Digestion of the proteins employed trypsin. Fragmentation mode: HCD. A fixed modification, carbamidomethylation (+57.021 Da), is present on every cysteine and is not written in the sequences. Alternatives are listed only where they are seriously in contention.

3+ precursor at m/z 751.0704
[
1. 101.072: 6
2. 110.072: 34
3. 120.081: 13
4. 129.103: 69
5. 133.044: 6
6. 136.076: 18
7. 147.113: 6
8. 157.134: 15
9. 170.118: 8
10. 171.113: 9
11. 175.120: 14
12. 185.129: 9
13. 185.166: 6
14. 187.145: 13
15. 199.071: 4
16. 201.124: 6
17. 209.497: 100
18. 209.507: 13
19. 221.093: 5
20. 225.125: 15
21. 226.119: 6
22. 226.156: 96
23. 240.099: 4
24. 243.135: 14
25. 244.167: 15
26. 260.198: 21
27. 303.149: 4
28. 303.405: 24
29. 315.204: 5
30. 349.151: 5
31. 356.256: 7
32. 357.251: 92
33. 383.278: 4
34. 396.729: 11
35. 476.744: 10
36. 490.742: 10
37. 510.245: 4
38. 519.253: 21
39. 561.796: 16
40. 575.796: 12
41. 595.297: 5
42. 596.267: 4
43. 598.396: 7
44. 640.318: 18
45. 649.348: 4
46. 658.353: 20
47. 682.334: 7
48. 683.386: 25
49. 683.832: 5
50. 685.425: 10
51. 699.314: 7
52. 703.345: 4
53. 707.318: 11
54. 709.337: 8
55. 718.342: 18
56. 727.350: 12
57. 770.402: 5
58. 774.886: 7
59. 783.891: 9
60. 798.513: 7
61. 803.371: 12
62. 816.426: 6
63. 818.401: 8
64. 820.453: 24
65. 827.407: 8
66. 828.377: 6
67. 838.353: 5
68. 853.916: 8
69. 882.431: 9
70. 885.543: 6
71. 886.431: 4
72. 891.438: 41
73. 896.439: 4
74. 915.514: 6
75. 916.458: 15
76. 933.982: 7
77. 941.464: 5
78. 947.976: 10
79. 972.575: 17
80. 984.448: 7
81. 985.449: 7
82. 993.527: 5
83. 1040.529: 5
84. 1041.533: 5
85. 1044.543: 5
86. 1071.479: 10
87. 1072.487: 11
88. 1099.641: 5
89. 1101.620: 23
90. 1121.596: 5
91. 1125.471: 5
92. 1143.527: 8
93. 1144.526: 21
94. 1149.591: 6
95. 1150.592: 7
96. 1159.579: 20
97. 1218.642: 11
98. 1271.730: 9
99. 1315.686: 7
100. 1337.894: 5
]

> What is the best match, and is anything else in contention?
ILRGQDHCGIESSISAGLPKL (confidence 0.99)

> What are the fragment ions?
y3 at 357.251, b17^2 at 891.438, imm(H) at 110.072, b6 at 683.386, b7 at 820.453, y11 at 1101.620, y2 at 260.198, b9^2 at 519.253, b13-H2O^2 at 718.342, b11^2 at 640.318, y10 at 972.575, b13^2 at 727.350, b10^2 at 575.796, b8^2 at 490.742, b18^2 at 947.976, y7 at 685.425, y13 at 1271.730, b14^2 at 783.891, b17-H2O^2 at 882.431, b16-H2O^2 at 853.916, b15-H2O^2 at 818.401, b15^2 at 827.407, b10 at 1150.592, y6 at 598.396, y8 at 798.513, b14-H2O^2 at 774.886, y9 at 885.543, imm(Q) at 101.072, imm(C(cam)) at 133.044, b12^2 at 683.832, b9-H2O^2 at 510.245, b3 at 383.278

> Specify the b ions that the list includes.
b3, b6, b7, b8, b9, b10, b11, b12, b13, b14, b15, b17 and b18.

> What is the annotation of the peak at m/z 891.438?
It is b17^2 at m/z 891.438: the first 17 residues (ILRGQDHCGIESSISAG), charge 2+.